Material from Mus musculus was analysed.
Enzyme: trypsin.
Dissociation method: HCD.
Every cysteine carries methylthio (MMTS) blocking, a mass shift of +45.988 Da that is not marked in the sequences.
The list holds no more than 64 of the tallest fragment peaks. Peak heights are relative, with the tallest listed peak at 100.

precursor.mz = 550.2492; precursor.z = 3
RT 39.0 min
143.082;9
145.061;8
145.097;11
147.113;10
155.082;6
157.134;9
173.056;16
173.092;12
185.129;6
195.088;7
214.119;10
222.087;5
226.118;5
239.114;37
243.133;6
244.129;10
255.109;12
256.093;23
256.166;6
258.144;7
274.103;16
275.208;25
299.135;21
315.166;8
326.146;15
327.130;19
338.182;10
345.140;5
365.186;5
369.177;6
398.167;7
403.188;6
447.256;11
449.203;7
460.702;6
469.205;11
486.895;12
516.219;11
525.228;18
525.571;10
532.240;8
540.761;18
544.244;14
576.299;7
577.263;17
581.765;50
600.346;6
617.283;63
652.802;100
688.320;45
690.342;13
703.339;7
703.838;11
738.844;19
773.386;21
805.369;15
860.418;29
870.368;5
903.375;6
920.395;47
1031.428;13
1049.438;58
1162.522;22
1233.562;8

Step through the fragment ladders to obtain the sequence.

The precursor at m/z 550.2492, charge 3+, has a neutral mass of 1647.726 Da.

The y-ion series, read from the C-terminus, with a start of 19.018 (water plus a proton):
y1 147.113: +128.095 = K
y2 275.208: +128.095 = K
y4 447.256: +172.048 = a gap consistent with D + G
y5 576.299: +129.043 = E
y6 690.342: +114.043 = N
y7 805.369: +115.027 = D
y8 920.395: +115.026 = D
y9 1049.438: +129.043 = E
y10 1162.522: +113.084 = L/I
y11 1233.562: +71.040 = A
What remains between the final y ion and the whole peptide (MH+)? 415.17 = a gap that this step does not resolve

b series (read from the N-terminus; start 1.007, a proton):
b2 173.056: +172.049 = a gap consistent with D + G
b3 274.103: +101.047 = T
b4 345.140: +71.037 = A

From b 345.140, y 1233.562 and the neutral mass: 71.04 = A

Together the steps give <172.049>TAAALEDDNE<172.048>KK, with each open stretch written as its mass. Read L as L or I.

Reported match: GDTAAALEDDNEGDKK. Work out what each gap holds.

Gap 172.049 -> GD (172.048)
Gap 172.048 -> GD (172.048)
Calculated mass 1647.722 Da; observed 1647.726 Da.

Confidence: near certain
Explained peaks:
ion	m/z
internal AA	143.082
a2	145.061
internal TA-CO	145.097
y1	147.113
internal TA-H2O	155.082
internal AL-CO	157.134
b2	173.056
internal TA	173.092
internal AL	185.129
internal AAA	214.119
internal LE	243.133
internal DK	244.129
b3-H2O	256.093
internal AAL	256.166
b3	274.103
y2	275.208
internal TAAA	315.166
b4-H2O	327.130
b4	345.140
b5-H2O	398.167
y7 2+	403.188
y4	447.256
y8 2+	460.702
b6-H2O	469.205
y9-H2O 2+	516.219
y9 2+	525.228
parent-H2O 3+	544.244
y5	576.299
y10 2+	581.765
y11 2+	617.283
y12 2+	652.802
y13 2+	688.320
y6	690.342
y14 2+	738.844
y7	805.369
y8-NH3	903.375
y8	920.395
y9-H2O	1031.428
y9	1049.438
y10	1162.522
y11	1233.562